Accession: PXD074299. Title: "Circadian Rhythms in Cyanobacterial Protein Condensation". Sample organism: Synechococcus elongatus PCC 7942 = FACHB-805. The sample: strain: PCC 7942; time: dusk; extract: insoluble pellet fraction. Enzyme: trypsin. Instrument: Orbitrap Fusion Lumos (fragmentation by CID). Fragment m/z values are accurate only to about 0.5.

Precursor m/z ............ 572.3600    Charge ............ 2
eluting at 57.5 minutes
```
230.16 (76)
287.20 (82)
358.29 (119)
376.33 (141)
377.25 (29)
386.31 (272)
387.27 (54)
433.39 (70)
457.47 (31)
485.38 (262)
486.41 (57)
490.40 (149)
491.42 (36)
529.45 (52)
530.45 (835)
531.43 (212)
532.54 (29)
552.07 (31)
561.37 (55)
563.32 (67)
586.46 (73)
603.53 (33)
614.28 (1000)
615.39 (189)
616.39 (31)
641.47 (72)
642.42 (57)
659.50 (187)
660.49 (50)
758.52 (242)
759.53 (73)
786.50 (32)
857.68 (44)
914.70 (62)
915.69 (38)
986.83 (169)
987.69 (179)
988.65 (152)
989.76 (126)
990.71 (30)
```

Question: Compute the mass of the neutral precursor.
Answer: The neutral mass is 1142.705 Da, from (m/z − 1.00728) × 2.

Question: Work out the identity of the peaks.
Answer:
mz,ion
287.20,b1
358.29,a2 or y1-H2O
376.33,y1
377.25,y1 isotope
386.31,b2
387.27,b2 isotope
433.39,y2
457.47,a3
485.38,b3
486.41,b3 isotope
530.45,y3
531.43,y3 isotope
586.46,a4
614.28,b4
615.39,b4 isotope
641.47,y4-H2O
659.50,y4
660.49,y4 isotope
758.52,y5
759.53,y5 isotope
857.68,y6

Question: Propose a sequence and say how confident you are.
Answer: {"[+229.1629]-GVVEPGK[+229.1629]": "99%"}

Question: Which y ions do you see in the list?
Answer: y1, y2, y3, y4, y5 and y6.

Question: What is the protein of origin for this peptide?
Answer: Chromophore lyase CpcT/CpeT (cpcT, A0A0H3K745, Synechococcus sp.), residues 129 to 135 (shared; other genes: 1).

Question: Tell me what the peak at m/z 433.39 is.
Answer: The ion at m/z 433.39 is y2, corresponding to the last 2 residues (GK), charge 1+.